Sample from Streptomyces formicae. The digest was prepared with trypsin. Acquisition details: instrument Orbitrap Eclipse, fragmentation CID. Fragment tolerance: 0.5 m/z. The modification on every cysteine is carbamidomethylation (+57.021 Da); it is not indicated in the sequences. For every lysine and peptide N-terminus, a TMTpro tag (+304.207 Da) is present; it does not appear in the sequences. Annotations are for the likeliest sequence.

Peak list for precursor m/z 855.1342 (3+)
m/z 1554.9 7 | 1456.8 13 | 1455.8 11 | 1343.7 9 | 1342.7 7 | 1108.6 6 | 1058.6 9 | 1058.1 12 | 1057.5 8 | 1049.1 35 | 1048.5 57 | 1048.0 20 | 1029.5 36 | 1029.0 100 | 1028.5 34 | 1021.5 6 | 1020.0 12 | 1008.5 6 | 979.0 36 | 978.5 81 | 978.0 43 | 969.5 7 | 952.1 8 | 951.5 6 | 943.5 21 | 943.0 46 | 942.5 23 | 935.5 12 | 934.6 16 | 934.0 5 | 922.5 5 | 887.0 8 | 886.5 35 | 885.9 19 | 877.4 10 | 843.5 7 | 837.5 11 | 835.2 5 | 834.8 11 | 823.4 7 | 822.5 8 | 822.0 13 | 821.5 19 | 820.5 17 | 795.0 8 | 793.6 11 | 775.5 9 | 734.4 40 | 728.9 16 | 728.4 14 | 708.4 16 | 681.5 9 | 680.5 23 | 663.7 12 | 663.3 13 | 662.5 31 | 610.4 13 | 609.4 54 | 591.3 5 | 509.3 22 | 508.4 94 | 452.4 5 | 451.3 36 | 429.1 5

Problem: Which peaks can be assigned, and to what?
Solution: y1 = 451.3 | y1 13C = 452.4 | y2 = 508.4 | y2 13C = 509.3 | y3-H2O = 591.3 | y3 = 609.4 | y3 13C = 610.4 | y4 = 680.5 | y4 13C = 681.5 | b12^2 = 728.4 | y5-H2O = 775.5 | y5 = 793.6 | b6 = 821.5 | b14^2 = 885.9 | y6 = 922.5 | b7 = 934.6 | b15^2 = 942.5 | b16^2 = 978.5 | b8 = 1021.5 | b17^2 = 1028.5 | b18-H2O^2 = 1048.0 | y7 = 1108.6 | b11 = 1342.7 | b12 = 1455.8

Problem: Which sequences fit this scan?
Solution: ETTGGALSGTYLWELATGK
Posterior probability: 0.99

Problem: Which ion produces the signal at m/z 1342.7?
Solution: It is b11 at m/z 1342.7: the first 11 residues (ETTGGALSGTY), charge 1+.

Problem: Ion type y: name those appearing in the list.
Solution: y1, y2, y3, y4, y5, y6 and y7.

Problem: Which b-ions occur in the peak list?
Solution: b6, b7, b8, b11, b12, b14, b15, b16 and b17.

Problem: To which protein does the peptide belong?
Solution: Uncharacterized protein (KY5_0027, A0A291Q0M4), residues 48 to 66.